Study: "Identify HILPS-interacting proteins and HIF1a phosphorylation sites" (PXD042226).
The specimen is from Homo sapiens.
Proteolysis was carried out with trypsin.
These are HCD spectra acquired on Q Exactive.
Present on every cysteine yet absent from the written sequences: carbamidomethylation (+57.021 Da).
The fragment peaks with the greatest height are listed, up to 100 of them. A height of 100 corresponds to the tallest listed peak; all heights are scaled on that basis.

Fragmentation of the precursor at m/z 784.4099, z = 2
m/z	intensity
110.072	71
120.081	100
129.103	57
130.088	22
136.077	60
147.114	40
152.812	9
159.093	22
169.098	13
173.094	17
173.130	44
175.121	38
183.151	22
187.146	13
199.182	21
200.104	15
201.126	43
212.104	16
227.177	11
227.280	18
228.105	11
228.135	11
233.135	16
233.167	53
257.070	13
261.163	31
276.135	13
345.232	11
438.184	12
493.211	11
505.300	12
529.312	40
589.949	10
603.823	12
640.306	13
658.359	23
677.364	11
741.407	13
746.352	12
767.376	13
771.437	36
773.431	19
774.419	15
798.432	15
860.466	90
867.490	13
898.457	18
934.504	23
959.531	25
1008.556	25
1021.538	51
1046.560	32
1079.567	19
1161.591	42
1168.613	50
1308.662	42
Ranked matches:
- SLAQFSYLEPGSIR - 0.99
Chemical formula: C71H110N18O22; Theoretical neutral mass: 1566.8042 Da; Cleavages seen: 8 of 13; Precursor neutral mass: 1566.805 Da; Residues whose order the peaks leave open: S1-L2, A3-Q4, P10-I13
Peaks accounted for: [(175.121, "y1"), (529.312, "y5"), (658.359, "y6"), (771.437, "y7"), (934.504, "y8"), (1021.538, "y9"), (1168.613, "y10"), (201.126, "b2"), (173.130, "a2"), (120.081, "immonium F"), (136.077, "immonium Y")]